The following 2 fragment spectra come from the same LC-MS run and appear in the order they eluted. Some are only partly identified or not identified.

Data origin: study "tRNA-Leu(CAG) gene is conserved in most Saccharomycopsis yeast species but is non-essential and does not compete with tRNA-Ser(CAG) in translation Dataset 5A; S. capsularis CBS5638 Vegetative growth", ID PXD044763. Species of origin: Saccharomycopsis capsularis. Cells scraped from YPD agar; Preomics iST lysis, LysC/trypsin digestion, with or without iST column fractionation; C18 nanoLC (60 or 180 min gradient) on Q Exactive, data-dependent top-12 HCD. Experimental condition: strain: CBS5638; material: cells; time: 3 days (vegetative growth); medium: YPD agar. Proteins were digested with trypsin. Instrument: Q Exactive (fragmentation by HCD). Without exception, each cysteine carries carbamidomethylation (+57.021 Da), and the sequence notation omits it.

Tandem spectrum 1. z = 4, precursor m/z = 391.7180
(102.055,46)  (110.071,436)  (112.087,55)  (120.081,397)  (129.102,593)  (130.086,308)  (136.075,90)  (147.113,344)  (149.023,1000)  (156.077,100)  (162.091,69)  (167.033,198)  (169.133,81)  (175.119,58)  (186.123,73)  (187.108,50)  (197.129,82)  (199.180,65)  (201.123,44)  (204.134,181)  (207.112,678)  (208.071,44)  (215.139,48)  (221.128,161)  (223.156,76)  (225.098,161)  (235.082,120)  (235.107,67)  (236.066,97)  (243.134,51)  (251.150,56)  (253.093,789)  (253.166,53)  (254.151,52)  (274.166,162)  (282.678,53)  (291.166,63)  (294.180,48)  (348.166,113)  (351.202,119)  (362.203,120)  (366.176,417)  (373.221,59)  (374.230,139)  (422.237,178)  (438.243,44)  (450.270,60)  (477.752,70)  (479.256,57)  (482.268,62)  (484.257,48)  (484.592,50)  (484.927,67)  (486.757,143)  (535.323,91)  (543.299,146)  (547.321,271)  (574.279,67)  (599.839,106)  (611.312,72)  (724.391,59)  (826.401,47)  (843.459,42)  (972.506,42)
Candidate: no confident match

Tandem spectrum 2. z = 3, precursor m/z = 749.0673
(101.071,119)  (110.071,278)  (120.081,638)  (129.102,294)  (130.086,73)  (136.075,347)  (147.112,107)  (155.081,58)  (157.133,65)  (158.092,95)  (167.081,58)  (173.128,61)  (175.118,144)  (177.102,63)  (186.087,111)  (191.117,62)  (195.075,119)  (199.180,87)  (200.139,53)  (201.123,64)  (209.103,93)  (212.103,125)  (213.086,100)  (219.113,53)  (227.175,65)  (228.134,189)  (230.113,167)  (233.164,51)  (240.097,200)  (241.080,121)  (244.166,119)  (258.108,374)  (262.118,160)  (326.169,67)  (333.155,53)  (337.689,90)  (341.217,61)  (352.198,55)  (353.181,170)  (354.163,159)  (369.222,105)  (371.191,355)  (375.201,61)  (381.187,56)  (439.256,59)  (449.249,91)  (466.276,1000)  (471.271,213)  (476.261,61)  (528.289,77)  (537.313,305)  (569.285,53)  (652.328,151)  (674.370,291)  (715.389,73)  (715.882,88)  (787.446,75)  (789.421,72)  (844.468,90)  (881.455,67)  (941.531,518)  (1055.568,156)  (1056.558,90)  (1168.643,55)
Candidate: unidentified